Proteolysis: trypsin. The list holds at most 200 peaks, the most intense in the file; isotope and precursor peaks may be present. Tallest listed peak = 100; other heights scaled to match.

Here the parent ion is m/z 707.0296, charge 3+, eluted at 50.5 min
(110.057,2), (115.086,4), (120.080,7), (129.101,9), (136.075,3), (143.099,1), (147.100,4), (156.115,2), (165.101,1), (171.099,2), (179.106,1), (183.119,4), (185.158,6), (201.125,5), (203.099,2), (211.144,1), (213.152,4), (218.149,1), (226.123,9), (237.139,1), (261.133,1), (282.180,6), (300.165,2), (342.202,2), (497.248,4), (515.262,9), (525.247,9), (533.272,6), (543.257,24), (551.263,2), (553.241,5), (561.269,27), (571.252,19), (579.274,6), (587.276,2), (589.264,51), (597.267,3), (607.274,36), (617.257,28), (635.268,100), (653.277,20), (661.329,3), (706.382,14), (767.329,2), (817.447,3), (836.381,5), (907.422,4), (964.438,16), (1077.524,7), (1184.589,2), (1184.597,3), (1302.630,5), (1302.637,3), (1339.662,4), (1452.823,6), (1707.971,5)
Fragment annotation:
964.438 y10
129.101 y1-H2O
120.080 Imm-F
1077.524 y11
282.180 b3-H2O
201.125 b2
836.381 y8
907.422 y9
1302.637 y13
817.447 b7
218.149 y2
Candidates:
- VTVIEFQPQIGASMDGEVAK: fairly high, 90%
PTMs: none; Intensity explained: 13%; Bonds covered: 7 of 19; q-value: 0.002; Precursor neutral mass: 2118.067 Da; Stretches of unproven order: V1-T2, V3-Q7, P8-Q9, S13-V18, A19-K20